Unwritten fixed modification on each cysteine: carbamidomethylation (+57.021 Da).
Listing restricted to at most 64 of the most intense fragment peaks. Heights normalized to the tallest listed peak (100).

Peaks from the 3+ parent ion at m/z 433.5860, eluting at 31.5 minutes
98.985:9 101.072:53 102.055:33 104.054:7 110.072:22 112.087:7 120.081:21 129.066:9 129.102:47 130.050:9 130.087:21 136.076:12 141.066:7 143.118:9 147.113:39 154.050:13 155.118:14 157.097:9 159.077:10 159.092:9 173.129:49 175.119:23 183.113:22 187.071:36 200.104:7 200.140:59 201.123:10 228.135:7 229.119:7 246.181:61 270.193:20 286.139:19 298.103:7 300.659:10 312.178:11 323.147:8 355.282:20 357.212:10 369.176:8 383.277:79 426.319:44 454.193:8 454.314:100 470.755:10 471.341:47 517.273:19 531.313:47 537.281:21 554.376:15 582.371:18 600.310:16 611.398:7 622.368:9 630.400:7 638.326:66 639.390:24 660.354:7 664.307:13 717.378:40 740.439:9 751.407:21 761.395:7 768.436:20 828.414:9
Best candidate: RLLAQGEVGEVK, confident
Modified residues: none
Chemical formula: C56H99N17O18
Monoisotopic mass: 1297.7354 Da
Mass error: +0.6 ppm
Intensity explained: 55%
Cleavages seen: 8 of 11
From protein: Trans-1,2-dihydrobenzene-1,2-diol dehydrogenase (dhdh.2, A0A8P4K8B3)
Protein positions: 137-148
Taxon: Dicentrarchus labrax
Peak annotations: 101.072 -> imm Q | 102.055 -> imm E | 112.087 -> imm R-NH3 | 129.102 -> y1-H2O | 130.087 -> y1-NH3 | 147.113 -> y1 | 246.181 -> y2 | 270.193 -> b2 | 286.139 -> int. GEV | 355.282 -> a3 | 357.212 -> y3-H2O | 383.277 -> b3 | 426.319 -> a4 | 454.314 -> b4 | 531.313 -> y5 | 554.376 -> a5 | 582.371 -> b5 | 611.398 -> a6 | 622.368 -> b6-NH3 | 639.390 -> b6 | 660.354 -> y6 | 717.378 -> y7 | 740.439 -> a7 | 751.407 -> b7-NH3 | 768.436 -> b7 | 828.414 -> y8-NH3

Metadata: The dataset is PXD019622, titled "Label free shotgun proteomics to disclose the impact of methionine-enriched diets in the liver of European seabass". Taxon: Dicentrarchus labrax. The sample: material: liver; time: 85 days of feeding. Proteins were digested with trypsin. The instrument used was Q Exactive.